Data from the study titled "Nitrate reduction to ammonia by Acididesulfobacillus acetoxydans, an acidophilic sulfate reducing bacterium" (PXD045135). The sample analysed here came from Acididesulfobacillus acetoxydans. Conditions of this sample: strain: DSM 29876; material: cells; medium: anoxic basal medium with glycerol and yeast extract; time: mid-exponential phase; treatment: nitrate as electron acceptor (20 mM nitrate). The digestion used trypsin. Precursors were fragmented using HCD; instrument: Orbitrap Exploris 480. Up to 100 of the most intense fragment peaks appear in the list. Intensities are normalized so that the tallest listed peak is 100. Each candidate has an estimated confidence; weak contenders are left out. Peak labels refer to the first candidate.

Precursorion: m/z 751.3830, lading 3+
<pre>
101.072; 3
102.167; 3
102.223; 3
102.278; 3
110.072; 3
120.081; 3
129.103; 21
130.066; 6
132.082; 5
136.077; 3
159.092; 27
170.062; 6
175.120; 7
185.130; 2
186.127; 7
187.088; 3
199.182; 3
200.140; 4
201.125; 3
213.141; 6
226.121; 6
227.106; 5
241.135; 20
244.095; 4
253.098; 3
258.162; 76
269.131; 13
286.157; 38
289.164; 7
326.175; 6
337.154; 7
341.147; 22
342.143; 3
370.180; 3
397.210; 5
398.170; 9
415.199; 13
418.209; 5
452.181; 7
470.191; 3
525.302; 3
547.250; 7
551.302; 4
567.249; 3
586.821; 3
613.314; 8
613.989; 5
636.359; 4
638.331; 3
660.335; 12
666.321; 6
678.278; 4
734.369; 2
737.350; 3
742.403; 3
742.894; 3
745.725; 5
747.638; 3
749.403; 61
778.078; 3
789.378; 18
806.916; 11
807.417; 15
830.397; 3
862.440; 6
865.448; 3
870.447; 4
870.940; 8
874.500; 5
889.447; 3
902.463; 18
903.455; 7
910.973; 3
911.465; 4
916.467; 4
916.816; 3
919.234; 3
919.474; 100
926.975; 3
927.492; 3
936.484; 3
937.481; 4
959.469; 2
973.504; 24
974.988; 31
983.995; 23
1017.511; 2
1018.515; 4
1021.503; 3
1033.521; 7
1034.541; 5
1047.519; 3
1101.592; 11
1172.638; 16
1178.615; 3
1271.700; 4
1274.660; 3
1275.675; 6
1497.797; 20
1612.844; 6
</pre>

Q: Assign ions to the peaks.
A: 175.120 -> y1 +R | 289.164 -> y2 +N | 418.209 -> y3 +E | 547.250 -> y4 +E | 660.335 -> y5 +L | 789.378 -> y6 +E | 902.463 -> y7 +I | 973.504 -> y8 +A | 1101.592 -> y9 +K | 551.302 -> y9 2+ | 1172.638 -> y10 +A | 586.821 -> y10 2+ | 1271.700 -> y11 +V | 636.359 -> y11 2+ | 1497.797 -> y13 +PE | 749.403 -> y13 2+ | 1612.844 -> y14 +D | 806.916 -> y14 2+ | 870.940 -> y15 2+ +Q | 919.474 -> y16 2+ +P | 613.314 -> y16 3+ | 983.995 -> y17 2+ +E | 1033.521 -> y18 2+ +V | 286.157 -> b2 +WV | 415.199 -> b3 +E | 862.440 -> y15-NH3 2+ | 974.988 -> y17-H2O 2+ | 258.162 -> a2 | 185.130 -> internal AI | 200.140 -> internal AK | 226.121 -> internal PQ | 227.106 -> internal EP | 244.095 -> internal QD | 326.175 -> internal VEP | 341.147 -> internal PQD | 397.210 -> internal PEVA | 470.191 -> internal EPQD | 567.249 -> internal PQDPE | 101.072 -> Q immonium | 159.092 -> W immonium | 807.417 -> y14 2+ isotope

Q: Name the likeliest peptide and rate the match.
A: WVEPQDPEVAKAIELEENR
P(correct): 99%